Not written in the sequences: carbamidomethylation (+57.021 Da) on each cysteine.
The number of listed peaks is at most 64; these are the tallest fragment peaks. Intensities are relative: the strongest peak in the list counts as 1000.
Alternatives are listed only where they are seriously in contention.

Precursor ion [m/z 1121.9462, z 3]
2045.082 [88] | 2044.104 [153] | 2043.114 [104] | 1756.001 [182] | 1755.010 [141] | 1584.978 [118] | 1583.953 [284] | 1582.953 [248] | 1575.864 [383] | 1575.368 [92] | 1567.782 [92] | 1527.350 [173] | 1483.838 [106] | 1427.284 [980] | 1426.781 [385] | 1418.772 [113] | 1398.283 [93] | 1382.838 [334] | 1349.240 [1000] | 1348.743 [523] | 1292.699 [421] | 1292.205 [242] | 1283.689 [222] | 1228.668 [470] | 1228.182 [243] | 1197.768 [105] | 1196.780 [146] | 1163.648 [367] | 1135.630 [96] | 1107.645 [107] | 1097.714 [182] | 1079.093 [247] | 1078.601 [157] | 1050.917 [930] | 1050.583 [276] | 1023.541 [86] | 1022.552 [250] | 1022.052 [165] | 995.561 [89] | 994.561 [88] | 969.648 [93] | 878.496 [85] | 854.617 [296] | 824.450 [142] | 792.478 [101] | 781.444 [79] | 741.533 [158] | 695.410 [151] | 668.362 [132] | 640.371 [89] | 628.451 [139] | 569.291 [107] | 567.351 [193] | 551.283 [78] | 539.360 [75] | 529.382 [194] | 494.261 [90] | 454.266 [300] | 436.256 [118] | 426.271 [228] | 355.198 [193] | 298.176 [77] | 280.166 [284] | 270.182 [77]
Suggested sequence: DVPSLGVLQEGLLCQGDSLGEVQDLLVRLLK (very strong, 99%)
Theoretical neutral mass: 3362.8119 Da; Matched intensity: 78%; Protein match: Bromodomain adjacent to zinc finger domain protein 2A (BAZ2A, Q9UIF9)
Fragment ions:
2045.082 [88] = none | 2044.104 [153] = y18 13C | 2043.114 [104] = y18 | 1756.001 [182] = y16 13C | 1755.010 [141] = y16 | 1584.978 [118] = none | 1583.953 [284] = y14 13C | 1582.953 [248] = y14 | 1575.864 [383] = none | 1575.368 [92] = y29++ | 1567.782 [92] = none | 1527.350 [173] = none | 1483.838 [106] = none | 1427.284 [980] = y26++ 13C | 1426.781 [385] = y26++ | 1418.772 [113] = none | 1398.283 [93] = y25++ | 1382.838 [334] = y12 | 1349.240 [1000] = y24++ 13C | 1348.743 [523] = y24++ | 1292.699 [421] = y23++ 13C | 1292.205 [242] = y23++ | 1283.689 [222] = y23-NH3++ | 1228.668 [470] = none | 1228.182 [243] = y22++ | 1197.768 [105] = none | 1196.780 [146] = y10 | 1163.648 [367] = y21++ | 1135.630 [96] = none | 1107.645 [107] = none | 1097.714 [182] = y9 | 1079.093 [247] = y19++ 13C | 1078.601 [157] = y19++ | 1050.917 [930] = y29+++ 13C | 1050.583 [276] = y29+++ | 1023.541 [86] = none | 1022.552 [250] = y18++ 13C | 1022.052 [165] = y18++ | 995.561 [89] = none | 994.561 [88] = none | 969.648 [93] = y8 | 878.496 [85] = none | 854.617 [296] = y7 | 824.450 [142] = none | 792.478 [101] = none | 781.444 [79] = b8 | 741.533 [158] = y6 | 695.410 [151] = none | 668.362 [132] = b7 | 640.371 [89] = a7 | 628.451 [139] = y5 | 569.291 [107] = b6 | 567.351 [193] = PSLGVL internal | 551.283 [78] = b6-H2O | 539.360 [75] = none | 529.382 [194] = y4 | 494.261 [90] = b5-H2O | 454.266 [300] = PSLGV internal | 436.256 [118] = none | 426.271 [228] = none | 355.198 [193] = PSLG internal | 298.176 [77] = PSL internal | 280.166 [284] = PSL-H2O internal | 270.182 [77] = LGV internal

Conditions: Sample organism: Homo sapiens. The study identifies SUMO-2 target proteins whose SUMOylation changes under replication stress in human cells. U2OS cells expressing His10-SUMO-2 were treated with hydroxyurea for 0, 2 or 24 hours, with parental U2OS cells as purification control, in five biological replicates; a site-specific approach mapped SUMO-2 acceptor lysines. Recorded for this sample: strain: U2OS; treatment: untreated; time: 0 h; extract: His10-SUMO-2 conjugate purification (denaturing). The peptides come from proteins digested with trypsin. The method of fragmentation was HCD.